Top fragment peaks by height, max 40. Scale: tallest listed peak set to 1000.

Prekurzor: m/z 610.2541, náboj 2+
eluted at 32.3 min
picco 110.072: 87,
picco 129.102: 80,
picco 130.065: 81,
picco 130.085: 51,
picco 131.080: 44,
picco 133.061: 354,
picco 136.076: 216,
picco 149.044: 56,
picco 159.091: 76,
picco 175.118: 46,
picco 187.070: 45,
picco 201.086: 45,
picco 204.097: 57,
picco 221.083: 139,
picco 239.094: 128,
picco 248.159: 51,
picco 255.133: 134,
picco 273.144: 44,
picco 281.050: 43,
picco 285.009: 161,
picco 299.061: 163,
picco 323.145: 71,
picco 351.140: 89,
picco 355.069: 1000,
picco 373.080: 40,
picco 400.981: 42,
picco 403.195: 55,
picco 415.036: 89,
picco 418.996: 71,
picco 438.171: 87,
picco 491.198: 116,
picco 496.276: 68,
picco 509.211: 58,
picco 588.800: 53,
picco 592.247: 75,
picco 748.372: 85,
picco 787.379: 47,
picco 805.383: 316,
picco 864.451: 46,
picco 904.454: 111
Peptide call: SAYNSYSWGAN
Probability correct: 60%
Precursor neutral mass: 1218.494 Da
Marked peaks:
a_2: 131.080
y_1: 133.061
immonium Y: 136.076
immonium W: 159.091
y_2-NH3: 187.070
y_2: 204.097

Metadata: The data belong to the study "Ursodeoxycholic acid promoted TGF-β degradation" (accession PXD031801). organism=Mus musculus. Recorded for this sample: strain: HEK293T; material: immunoprecipitate from cells. Proteins were cut into peptides with trypsin. Spectra were acquired by HCD fragmentation; the instrument was Orbitrap Fusion Lumos.